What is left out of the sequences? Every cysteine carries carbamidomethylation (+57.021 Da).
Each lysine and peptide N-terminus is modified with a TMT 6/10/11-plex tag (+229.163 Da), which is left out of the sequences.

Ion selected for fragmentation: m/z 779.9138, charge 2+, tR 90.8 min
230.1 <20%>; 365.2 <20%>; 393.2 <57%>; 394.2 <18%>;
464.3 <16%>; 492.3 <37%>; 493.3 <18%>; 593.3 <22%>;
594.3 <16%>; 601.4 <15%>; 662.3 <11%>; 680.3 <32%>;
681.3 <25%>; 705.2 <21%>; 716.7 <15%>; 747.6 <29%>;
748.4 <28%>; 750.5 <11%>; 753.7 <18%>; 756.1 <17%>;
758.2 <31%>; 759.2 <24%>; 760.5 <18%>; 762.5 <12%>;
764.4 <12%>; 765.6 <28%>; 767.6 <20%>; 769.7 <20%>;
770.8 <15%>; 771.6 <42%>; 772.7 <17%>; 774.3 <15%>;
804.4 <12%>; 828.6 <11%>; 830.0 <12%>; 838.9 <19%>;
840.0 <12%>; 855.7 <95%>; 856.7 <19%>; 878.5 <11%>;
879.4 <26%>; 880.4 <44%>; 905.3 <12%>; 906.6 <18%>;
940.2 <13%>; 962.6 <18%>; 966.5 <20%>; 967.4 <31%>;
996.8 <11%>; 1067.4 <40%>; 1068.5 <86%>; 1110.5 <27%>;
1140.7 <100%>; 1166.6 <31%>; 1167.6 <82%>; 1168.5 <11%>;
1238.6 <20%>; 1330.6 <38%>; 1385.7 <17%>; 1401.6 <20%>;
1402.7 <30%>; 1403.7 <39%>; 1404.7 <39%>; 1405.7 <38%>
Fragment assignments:
879.4  y7
966.5  y8 +S
1067.4  y9 +T
1166.6  y10 +V
393.2  b1 +Y
492.3  b2 +V
593.3  b3 +T
680.3  b4 +S
962.6  b7 +PQG
662.3  b4-H2O
365.2  a1
464.3  a2
394.2  b1 13C
Peptide: YVTSPQGFQFR [99%]
PTMs: only the fixed ones; Calculated mass: 1557.8143 Da; Explained intensity: 20%; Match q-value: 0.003; Protein match: Basement membrane-specific heparan sulfate proteoglycan core protein (HSPG2, P98160); Residues: 177-187; Neutral mass: 1557.813 Da; Cleavage: one end was not made by the enzyme; Residues the ladder does not order: P5-G7, F8-R11

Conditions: The specimen is from Homo sapiens. Proteolysis was carried out with trypsin. Data were collected with CID fragmentation on Orbitrap Fusion. Fragments were measured at unit resolution, so match them within 0.5 m/z.